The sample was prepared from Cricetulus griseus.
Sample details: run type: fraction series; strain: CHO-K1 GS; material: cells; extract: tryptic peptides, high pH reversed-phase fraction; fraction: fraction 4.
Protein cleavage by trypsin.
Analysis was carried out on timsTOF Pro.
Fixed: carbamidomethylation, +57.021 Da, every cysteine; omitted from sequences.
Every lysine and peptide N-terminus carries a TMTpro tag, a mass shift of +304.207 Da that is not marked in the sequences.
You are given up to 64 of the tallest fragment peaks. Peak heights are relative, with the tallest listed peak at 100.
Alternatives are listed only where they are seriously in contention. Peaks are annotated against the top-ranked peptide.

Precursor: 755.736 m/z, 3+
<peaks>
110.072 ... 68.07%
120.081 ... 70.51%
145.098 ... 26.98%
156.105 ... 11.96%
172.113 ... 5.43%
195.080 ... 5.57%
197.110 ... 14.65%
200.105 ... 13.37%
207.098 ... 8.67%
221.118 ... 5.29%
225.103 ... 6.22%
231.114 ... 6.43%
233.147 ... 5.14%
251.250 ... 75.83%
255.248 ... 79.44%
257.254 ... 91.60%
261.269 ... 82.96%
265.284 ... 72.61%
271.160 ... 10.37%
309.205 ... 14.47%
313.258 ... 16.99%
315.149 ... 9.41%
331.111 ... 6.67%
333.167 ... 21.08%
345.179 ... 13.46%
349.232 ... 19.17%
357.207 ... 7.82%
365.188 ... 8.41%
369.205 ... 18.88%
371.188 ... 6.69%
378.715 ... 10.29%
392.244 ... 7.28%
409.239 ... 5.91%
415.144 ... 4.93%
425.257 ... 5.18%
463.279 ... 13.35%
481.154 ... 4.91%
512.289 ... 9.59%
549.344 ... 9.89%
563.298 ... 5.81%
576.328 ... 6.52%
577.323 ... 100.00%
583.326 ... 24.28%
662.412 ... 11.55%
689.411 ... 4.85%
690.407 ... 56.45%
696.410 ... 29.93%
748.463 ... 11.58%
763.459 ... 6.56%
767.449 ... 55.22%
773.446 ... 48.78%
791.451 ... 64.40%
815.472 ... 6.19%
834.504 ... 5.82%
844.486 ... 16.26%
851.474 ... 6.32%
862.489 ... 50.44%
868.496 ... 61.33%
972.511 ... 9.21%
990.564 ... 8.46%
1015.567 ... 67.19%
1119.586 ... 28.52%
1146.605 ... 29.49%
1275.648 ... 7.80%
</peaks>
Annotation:
425.257  y_3 +HIR
512.289  y_4 +S
583.326  y_5 +A
696.410  y_6 +L
767.449  y_7 +A
868.496  y_8 +T
1015.567  y_9 +F
1146.605  y_10 +M
1275.648  y_11 +E
392.244  b_1 +S
463.279  b_2 +A
577.323  b_3 +N
690.407  b_4 +L
791.451  b_5 +T
862.489  b_6 +A
990.564  b_7 +Q
1119.586  b_8 +E
851.474  y_8-17
773.446  b_5-18
844.486  b_6-18
662.412  a_4
763.459  a_5
110.072  imm(H)
120.081  imm(F)
ID: SANLTAQEMFTALASHIR, probability 0.99
Mods: only the fixed ones; Chemical formula: C92[13C]7H162N26[15N]2O30S; Monoisotopic mass: 2264.1908 Da; Intensity explained: 53%; Backbone bonds with an ion: 15 of 17; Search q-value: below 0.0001; Measured neutral mass: 2264.186 Da; Order not fixed by the main ion series: H16-R18